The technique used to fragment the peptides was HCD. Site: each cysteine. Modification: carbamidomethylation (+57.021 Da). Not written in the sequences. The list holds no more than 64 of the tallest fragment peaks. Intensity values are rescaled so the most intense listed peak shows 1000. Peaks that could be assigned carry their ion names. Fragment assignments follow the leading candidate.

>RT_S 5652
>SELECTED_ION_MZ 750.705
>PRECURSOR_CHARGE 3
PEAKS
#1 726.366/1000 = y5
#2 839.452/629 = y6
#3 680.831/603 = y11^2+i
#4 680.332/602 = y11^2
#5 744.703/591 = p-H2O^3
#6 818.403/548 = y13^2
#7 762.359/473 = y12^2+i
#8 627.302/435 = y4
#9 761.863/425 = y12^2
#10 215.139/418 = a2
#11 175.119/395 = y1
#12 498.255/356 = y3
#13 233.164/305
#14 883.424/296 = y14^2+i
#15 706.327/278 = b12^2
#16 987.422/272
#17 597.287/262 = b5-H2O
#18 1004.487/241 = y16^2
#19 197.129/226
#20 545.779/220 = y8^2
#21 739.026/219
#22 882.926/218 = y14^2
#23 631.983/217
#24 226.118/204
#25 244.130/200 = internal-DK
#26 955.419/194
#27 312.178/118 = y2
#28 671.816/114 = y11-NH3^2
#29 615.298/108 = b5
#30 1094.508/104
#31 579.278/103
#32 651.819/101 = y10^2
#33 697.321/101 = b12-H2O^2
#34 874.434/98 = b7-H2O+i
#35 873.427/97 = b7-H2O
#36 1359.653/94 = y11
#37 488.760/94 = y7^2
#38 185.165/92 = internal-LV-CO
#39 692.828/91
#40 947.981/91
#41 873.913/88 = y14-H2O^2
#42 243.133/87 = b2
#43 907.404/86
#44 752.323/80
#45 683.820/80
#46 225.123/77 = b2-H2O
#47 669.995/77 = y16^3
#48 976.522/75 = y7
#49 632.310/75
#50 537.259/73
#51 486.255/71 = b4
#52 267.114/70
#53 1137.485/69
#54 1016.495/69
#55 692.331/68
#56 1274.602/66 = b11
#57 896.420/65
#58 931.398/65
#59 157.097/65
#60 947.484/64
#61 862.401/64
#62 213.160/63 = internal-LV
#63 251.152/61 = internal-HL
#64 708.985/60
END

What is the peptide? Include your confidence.
ELDKELYGPDNHLVEWHR (confidence 99%)